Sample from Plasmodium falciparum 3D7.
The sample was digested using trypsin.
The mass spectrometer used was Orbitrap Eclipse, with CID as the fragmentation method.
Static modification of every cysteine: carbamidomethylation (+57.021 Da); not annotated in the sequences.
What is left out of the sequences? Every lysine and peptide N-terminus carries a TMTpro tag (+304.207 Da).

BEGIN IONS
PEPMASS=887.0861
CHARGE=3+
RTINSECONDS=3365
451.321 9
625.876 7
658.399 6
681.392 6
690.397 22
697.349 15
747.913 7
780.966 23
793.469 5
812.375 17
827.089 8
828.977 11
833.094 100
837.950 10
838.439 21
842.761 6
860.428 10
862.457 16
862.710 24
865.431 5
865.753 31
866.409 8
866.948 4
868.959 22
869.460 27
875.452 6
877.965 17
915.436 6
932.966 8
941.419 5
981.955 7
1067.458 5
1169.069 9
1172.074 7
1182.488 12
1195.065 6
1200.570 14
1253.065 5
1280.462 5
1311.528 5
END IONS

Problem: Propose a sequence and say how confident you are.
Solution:
- YNDDEGS[Phospho]DEGYM[Oxidation]KK 99%

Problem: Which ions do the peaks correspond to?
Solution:
- y1, 451.321
- y5++, 625.876
- y6++, 690.397
- y7++, 747.913
- y11++, 981.955
- b3, 697.349
- b4, 812.375
- b5, 941.419
- b8, 1280.462
- y6-CH4SO++, 658.399
- y6-H2O++, 681.392
- y10-H3PO4++, 875.452
- y10-H2O++, 915.436
- y11-H3PO4++, 932.966
- b7-H3PO4, 1067.458
- b8-H3PO4, 1182.488
- b9-H3PO4, 1311.528
- parent-CH4SO+++, 865.753

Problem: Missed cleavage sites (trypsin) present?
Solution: Yes; the enzyme missed 1, after K13.

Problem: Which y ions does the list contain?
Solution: y1, y5, y6, y7 and y11.

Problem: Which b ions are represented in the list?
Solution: b3, b4, b5 and b8.

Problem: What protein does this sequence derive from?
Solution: rRNA (Cytosine-C(5))-methyltransferase, putative (PF3D7_1129400, Q8II69), residues 105 to 118.